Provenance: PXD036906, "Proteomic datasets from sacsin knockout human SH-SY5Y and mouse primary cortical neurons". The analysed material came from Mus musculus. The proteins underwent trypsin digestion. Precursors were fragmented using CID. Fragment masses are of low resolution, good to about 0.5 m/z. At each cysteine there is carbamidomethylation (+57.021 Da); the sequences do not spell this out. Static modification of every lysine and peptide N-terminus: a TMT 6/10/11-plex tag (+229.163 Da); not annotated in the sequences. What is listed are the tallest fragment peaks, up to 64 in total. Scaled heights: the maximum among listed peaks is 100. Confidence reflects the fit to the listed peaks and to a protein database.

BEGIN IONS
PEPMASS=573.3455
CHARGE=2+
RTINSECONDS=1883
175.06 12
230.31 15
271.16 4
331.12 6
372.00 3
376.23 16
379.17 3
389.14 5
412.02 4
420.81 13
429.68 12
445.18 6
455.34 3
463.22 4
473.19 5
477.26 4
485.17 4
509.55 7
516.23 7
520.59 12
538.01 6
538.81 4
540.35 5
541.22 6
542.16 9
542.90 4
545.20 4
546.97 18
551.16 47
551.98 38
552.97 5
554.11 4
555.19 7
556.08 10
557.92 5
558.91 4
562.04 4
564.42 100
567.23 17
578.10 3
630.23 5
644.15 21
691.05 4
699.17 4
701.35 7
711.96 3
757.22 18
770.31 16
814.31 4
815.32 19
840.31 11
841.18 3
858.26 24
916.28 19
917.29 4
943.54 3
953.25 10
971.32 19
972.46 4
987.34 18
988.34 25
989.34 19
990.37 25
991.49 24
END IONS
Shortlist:
1. TNAQLTIR 0.99
Calculated monoisotopic mass: 1144.6767 Da | Matched intensity: 36% | Order taken from the database: none
What each peak is:
| m/z | ion |
|---|---|
| 564.42 | precursor-H2O(2+) |
| 858.26 | b6 |
| 644.15 | b4 |
| 815.32 | y7 |
| 971.32 | b7 |
| 757.22 | b5 |
| 175.06 | y1 |
| 840.31 | b6-H2O |
| 701.35 | y6 |
| 516.23 | b3 |
| 331.12 | b1 |
| 445.18 | b2 |
| 630.23 | y5 |
| 389.14 | y3 |
| 485.17 | y4-NH3 |
| 972.46 | b7+i |
| 372.00 | y3-NH3 |